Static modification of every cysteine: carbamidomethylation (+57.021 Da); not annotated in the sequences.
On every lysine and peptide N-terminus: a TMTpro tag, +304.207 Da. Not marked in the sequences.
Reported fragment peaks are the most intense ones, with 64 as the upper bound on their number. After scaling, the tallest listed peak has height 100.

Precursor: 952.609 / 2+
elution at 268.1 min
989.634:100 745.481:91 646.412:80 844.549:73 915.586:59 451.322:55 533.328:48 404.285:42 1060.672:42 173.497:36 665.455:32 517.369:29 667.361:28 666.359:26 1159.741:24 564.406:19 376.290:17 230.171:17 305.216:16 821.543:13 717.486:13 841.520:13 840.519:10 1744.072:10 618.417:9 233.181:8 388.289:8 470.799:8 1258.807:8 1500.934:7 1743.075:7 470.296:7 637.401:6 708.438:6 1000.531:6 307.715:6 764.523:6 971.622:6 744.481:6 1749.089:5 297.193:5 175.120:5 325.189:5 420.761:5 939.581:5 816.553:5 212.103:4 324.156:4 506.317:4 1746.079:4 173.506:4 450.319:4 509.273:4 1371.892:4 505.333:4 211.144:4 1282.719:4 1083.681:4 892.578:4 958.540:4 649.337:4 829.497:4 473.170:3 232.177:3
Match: VELVVAPAGVTLK
Probability correct: 99%
Modifications: only the fixed ones | Backbone bonds with an ion: 12 of 12 | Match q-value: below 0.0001 | Protein: Inosine-5'-monophosphate dehydrogenase 1 (Impdh1, P50096) | Position in protein: 183-195 | Measured neutral mass: 1903.203 Da | Stretches of unproven order: none
Identified fragments: cleaved tag 305.216; internal-PAGV 325.189; a1 376.290; b1 404.285; y1 451.322; a2 505.333; b2 533.328; y2 564.406; a3 618.417; b3 646.412; y3 665.455; a4 717.486; b4 745.481; y4 764.523; a5 816.553; y5 821.543; b5 844.549; y6 892.578; b6 915.586; y7-H2O 971.622; y7 989.634; y8 1060.672; b8 1083.681; y9 1159.741; y10 1258.807; y11 1371.892; y12 1500.934

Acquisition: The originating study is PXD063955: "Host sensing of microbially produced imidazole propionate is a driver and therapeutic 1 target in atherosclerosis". Origin (species): Mus musculus. Proteolysis: trypsin. Data were collected with HCD fragmentation on Orbitrap Fusion.